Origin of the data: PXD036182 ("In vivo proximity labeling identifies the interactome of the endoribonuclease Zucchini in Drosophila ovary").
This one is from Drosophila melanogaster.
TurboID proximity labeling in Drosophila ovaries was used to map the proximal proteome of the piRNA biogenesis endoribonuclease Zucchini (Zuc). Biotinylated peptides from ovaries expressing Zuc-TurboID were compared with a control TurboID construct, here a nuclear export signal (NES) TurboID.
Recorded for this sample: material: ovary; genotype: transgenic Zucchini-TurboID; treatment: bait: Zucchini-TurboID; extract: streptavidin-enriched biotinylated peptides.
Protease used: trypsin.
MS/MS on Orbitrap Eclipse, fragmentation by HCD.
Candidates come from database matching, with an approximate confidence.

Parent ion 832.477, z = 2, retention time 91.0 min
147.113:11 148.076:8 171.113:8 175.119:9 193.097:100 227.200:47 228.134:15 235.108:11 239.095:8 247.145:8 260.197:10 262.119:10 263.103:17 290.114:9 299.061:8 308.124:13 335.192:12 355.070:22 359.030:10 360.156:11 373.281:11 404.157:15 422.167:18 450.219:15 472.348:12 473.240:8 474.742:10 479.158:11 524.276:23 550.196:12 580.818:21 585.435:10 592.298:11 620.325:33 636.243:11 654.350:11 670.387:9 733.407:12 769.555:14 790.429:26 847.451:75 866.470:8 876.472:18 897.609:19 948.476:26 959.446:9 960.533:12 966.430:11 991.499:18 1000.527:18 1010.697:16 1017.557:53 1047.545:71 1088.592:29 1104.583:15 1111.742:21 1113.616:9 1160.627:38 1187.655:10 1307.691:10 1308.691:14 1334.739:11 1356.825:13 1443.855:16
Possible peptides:
1) [Carbamidomethyl]-YSNMTLQALLVLLK 80%
Assignments:
147.113 → y1+
260.197 → y2+
373.281 → y3+
472.348 → y4+
585.435 → y5+
769.555 → y7+
897.609 → y8+
1010.697 → y9+
1111.742 → y10+
1356.825 → y12+
1443.855 → y13+
308.124 → b2+
422.167 → b3+
966.430 → b8+
290.114 → b2-H2O+
404.157 → b3-H2O+
636.243 → b5-H2O+
193.097 → a1+